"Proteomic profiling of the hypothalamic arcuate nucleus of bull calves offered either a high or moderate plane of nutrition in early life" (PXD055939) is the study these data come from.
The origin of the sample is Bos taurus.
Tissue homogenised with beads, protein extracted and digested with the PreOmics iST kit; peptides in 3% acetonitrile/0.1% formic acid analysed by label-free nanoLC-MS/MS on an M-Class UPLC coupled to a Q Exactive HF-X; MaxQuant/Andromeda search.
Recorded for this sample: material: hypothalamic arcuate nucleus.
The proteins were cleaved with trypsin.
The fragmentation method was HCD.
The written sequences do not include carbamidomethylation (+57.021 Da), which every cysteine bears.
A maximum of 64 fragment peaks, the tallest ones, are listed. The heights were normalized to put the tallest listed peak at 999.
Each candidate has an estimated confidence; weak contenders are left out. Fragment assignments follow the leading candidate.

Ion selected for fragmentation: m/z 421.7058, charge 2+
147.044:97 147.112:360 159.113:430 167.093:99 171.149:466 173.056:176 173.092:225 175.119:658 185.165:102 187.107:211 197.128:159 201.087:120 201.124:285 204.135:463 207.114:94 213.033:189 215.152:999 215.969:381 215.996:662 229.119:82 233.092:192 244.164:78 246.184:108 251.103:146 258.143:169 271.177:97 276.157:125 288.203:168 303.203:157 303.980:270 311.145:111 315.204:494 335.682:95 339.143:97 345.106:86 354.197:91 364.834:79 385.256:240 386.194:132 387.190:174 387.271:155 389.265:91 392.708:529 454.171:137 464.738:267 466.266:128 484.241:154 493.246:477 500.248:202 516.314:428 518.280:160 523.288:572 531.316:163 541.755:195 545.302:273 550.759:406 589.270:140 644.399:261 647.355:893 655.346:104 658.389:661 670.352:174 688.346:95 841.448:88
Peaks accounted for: y1 147.112 | y2 204.135 | y3 303.203 | y4 466.266 | y5 523.288 | y6 670.352 | y6²⁺ 335.682 | b2 173.056 | y2-NH3 187.107
Top hit: GDFGYVGK
ID confidence: good, 90%
Modified residues: none; Molecular formula: C39H55N9O12; Calculated mass: 841.3970 Da; Bonds covered: 6 of 7; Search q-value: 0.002; Protein's organism: Bos taurus; Precursor neutral mass: 841.397 Da